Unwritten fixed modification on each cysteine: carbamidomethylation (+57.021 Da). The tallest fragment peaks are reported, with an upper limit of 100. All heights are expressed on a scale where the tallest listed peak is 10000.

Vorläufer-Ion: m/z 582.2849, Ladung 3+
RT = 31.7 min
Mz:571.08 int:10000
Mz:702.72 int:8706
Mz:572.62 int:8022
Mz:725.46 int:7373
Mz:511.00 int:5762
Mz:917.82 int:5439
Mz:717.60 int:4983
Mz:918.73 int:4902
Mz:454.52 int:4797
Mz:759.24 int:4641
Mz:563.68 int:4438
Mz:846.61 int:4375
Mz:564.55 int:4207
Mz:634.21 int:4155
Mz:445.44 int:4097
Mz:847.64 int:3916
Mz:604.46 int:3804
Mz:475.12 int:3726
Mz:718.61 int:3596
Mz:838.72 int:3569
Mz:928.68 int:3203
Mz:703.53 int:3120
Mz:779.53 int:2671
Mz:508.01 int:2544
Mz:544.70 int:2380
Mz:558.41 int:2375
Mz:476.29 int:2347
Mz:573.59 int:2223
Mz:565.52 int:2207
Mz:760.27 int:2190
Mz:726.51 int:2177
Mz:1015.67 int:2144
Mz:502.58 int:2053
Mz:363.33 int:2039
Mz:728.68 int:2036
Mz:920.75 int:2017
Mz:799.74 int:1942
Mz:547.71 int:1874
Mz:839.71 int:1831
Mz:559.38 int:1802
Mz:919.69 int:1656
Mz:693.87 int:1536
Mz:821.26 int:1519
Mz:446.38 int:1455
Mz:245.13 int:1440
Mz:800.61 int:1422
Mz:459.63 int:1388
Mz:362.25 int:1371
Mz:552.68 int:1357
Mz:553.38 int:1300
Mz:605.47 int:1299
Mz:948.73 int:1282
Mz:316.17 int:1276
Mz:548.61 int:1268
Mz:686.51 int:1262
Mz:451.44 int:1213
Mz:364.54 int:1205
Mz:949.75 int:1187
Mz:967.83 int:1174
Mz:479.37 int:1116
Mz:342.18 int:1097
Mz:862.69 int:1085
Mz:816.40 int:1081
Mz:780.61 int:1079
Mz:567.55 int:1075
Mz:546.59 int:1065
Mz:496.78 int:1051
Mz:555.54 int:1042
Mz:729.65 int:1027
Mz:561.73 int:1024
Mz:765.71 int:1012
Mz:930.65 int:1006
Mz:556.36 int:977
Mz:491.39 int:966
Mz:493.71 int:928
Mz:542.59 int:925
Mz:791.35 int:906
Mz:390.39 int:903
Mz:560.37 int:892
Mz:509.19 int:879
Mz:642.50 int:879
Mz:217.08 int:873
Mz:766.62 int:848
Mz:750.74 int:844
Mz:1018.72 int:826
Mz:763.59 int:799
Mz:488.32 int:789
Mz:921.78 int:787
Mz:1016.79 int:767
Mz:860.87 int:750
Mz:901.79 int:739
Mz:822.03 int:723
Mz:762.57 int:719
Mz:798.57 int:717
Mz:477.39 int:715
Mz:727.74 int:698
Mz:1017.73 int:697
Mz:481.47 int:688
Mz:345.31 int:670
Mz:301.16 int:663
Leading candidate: NNIHYHQLFSEGGTK (99%)
Chemical formula: C77H113N23O24 | Monoisotopic mass: 1743.8329 Da | Matched intensity: 27% | Backbone bonds with an ion: 9 of 14 | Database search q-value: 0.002 | From protein: DNA gyrase subunit B (gyrB, A0AAE2EI89) | Position in protein: 136-150 | Neutral mass: 1743.833 Da
Peak annotations:
mz,ion
342.18,b3
345.31,y4-NH3
362.25,y4
363.33,y7^2+
454.52,b7^2+
479.37,b4
491.39,y5
511.00,b8^2+
552.68,y10^2+
634.21,y11^2+
642.50,b5
702.72,y12^2+
725.46,y7
726.51,y7 iso1
759.24,y13^2+
762.57,b6-NH3
779.53,b6
780.61,b6 iso1
838.72,y8
839.71,y8 iso1

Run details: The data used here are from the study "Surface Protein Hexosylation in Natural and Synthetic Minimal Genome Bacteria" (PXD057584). Organisms in this study: Mycoplasmoides genitalium G37 and Mycoplasma mycoides subsp. capri str. GM12. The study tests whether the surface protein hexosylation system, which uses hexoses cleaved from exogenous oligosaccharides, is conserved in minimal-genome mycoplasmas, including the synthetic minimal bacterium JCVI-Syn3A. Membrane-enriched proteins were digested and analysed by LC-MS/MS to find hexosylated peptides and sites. Recorded for this sample: strain: JCVI-Syn3A; material: membrane-enriched cell fraction; genotype: synthetic minimal genome; medium: SP4 medium with 3 mg/mL maltose; time: stationary phase; extract: trypsin/Lys-C digest, C18 cleanup. The sample was digested using trypsin. MS/MS acquired on LTQ Orbitrap Velos Pro. MS2 resolution: low (0.5 m/z tolerance).